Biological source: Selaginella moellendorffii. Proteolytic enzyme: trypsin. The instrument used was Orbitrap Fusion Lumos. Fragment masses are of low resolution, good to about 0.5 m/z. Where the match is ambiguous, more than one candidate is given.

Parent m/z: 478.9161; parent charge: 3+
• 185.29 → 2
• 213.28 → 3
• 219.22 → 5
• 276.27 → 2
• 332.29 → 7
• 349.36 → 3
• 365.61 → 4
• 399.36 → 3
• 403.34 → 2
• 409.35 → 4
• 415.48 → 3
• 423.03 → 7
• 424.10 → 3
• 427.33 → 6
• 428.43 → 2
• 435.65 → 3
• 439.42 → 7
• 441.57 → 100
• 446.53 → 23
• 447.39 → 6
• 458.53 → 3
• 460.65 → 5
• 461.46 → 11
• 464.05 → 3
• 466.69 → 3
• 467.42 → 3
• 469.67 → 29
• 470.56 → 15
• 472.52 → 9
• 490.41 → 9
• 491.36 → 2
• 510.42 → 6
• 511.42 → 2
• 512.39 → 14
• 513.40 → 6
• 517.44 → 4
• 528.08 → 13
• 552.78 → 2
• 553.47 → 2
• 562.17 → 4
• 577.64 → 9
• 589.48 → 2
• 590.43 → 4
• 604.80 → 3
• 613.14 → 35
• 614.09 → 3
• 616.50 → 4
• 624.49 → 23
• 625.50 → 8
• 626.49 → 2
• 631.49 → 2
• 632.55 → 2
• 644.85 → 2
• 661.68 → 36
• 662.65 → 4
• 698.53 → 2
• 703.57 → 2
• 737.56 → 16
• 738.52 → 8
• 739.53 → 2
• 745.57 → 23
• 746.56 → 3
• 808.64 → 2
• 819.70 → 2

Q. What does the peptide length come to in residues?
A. A total of 15 residues.

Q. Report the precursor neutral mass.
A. In daltons, 1433.726, from (m/z − 1.00728) × 3.

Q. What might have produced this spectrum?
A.
1. IPAVGGQGGDHDIAK	0.99

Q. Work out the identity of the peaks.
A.
| m/z | ion |
|---|---|
| 441.57 | y14^3+ |
| 661.68 | y14^2+ |
| 613.14 | y13^2+ |
| 446.53 | y4 |
| 737.56 | b9 |
| 528.08 | y11^2+ |
| 490.41 | y10-18^2+ |
| 577.64 | y12^2+ |
| 738.52 | b9 iso1 |
| 447.39 | y4 iso1 |